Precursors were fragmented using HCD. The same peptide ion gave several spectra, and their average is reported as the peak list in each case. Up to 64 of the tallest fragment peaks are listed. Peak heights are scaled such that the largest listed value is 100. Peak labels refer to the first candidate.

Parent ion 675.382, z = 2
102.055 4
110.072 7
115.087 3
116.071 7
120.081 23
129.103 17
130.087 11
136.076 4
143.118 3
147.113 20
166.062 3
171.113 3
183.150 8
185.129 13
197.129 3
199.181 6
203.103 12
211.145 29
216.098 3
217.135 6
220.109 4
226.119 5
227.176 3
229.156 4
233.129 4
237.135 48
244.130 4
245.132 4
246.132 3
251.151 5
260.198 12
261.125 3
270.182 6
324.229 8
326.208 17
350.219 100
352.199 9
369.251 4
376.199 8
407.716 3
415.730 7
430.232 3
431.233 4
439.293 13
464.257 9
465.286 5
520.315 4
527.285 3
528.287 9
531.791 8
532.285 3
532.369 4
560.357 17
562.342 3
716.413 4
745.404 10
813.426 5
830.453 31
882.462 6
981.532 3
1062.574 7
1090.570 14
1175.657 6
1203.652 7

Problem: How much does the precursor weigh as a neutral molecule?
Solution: Result 1348.749 Da; calc: (m/z − 1.00728) × 2.

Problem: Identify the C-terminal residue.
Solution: Lysine, written K.

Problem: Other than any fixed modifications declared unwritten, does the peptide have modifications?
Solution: The answer is no.

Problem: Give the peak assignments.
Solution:
y1 +K: 147.113
y2 +L: 260.198
y4 +PY: 520.315
b2 +IL: 227.176
b6: 716.413
b7 +N: 830.453
b7²⁺: 415.730
b8²⁺ +P: 464.257
b9 +Y: 1090.570
b10 +L: 1203.652
y1-H2O: 129.103
y1-NH3: 130.087
b7-NH3: 813.426
a2: 199.181
a9: 1062.574
a10: 1175.657
imm E: 102.055
imm F: 120.081
imm Y: 136.076

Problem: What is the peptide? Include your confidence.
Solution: ILGRFENPYLK
Confidence: 99%